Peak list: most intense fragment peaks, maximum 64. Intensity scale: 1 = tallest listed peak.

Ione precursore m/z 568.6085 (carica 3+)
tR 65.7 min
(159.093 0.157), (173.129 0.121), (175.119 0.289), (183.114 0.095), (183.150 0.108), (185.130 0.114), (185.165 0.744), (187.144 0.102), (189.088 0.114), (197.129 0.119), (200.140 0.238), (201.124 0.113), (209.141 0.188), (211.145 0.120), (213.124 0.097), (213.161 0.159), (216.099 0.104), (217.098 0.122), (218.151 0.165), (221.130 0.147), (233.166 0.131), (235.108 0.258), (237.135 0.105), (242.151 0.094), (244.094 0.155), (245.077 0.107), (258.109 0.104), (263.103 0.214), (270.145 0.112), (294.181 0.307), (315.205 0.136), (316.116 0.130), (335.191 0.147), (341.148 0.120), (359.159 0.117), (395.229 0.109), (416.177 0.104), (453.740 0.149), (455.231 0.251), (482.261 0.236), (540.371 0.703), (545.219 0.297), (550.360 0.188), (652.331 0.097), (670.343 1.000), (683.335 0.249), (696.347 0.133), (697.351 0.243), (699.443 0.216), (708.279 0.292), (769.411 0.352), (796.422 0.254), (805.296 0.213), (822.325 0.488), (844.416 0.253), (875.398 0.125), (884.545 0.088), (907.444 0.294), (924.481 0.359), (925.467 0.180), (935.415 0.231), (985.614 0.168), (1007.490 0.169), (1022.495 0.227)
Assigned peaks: y2 (294.181); y3 (395.229); b4 (416.177); y4 (482.261); b5 (545.219); y6-H2O (652.331); y6 (670.343); b6 (708.279); y7 (769.411); b7-NH3 (805.296); b7 (822.325); b8 (935.415)
Candidates:
#1 KDGDEYNLVTSSTFK (confidence 0.99)
Formula: C74H114N18O28 | Mass error: -0.8 ppm | Intensity explained: 28% | Cleavages seen: 9 of 14 | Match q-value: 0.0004 | Neutral mass: 1702.804 Da | Residues the ladder does not order: K1-D4, T10-S11, F14-K15
Probably co-isolated: VIQINSFSTK [z=2] - b2 (213.161); y3 (335.191); y6 (683.335); y7 (796.422); y8 (924.481)

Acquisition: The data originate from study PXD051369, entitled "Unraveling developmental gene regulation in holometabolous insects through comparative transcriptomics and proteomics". organism=Bombyx mori. Sample details: material: whole animal; time: pupa, day 3 post-pupation; stage: pupa. Proteins were subjected to digestion with trypsin. Fragmentation by HCD; spectra measured on Orbitrap Exploris 480.